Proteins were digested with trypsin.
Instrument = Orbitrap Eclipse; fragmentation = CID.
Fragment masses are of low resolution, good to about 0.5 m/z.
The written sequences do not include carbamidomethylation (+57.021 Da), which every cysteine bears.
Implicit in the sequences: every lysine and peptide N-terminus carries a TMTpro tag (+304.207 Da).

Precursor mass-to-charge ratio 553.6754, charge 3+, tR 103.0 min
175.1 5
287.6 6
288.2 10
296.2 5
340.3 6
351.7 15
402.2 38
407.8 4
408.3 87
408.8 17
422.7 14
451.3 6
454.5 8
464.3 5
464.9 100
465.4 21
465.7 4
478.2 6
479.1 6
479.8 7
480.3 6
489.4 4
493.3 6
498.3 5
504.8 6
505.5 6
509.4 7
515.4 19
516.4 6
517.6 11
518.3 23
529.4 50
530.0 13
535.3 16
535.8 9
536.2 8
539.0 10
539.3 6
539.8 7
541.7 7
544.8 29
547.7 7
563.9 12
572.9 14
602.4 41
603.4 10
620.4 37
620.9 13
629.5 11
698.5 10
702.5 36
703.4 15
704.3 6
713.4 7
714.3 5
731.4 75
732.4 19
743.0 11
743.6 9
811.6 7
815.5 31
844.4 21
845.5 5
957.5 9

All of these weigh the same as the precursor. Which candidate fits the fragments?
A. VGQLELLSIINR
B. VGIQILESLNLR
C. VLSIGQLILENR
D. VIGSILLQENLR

B fits best.

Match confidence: 0.99
Fragment ions:
* 175.1 = y1
* 288.2 = y2
* 402.2 = y3
* 408.3 = b5²⁺
* 422.7 = y7²⁺
* 464.9 = b6²⁺
* 498.3 = y4-NH3
* 515.4 = y4
* 516.4 = y4+i
* 529.4 = b7²⁺
* 563.9 = b8-H2O²⁺
* 572.9 = b8²⁺
* 602.4 = y5
* 603.4 = y5+i
* 620.4 = b9-H2O²⁺
* 629.5 = b9²⁺
* 702.5 = b4
* 703.4 = b4+i
* 713.4 = y6-H2O
* 731.4 = y6
* 732.4 = y6+i
* 743.0 = b11²⁺
* 815.5 = b5
* 844.4 = y7
* 845.5 = y7+i
* 957.5 = y8